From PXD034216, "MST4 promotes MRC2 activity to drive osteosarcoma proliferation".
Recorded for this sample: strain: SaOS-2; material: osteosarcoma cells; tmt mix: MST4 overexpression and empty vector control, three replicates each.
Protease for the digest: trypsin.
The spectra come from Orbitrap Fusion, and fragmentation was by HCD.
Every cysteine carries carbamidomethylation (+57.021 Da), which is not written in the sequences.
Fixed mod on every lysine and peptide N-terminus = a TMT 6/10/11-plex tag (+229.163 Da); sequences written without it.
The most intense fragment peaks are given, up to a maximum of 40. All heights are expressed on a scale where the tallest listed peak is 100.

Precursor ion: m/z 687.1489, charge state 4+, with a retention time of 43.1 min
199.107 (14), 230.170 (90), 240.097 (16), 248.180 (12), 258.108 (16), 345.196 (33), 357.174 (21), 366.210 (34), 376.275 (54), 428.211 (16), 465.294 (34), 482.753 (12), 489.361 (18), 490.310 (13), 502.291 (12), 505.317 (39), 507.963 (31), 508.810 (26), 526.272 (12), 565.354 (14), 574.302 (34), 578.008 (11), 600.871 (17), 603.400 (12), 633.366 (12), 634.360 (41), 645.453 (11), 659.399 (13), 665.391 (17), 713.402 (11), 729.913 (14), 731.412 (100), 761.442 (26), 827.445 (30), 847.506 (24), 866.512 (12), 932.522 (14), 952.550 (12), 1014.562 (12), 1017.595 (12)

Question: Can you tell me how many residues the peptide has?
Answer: A total of 19 residues.

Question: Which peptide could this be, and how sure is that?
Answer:
- DPLSANHSLKPLPSVPEEK, 99%

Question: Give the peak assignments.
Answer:
- y(1), 376.275
- y(2), 505.317
- y(3), 634.360
- y(4), 731.412
- y(4)^2, 366.210
- y(7), 1014.562
- b(1), 345.196
- b(5), 713.402
- b(6), 827.445
- b(7)^2, 482.753
- b(8)^2, 526.272
- b(10)^2, 761.442
- b(10)^3, 507.963
- b(12)^2, 866.512
- b(12)^3, 578.008
- b(9)-NH3^2, 574.302
- cleaved tag, 230.170

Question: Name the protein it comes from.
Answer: Serine/threonine-protein kinase PAK 2 (PAK2, Q13177), residues 29 to 47.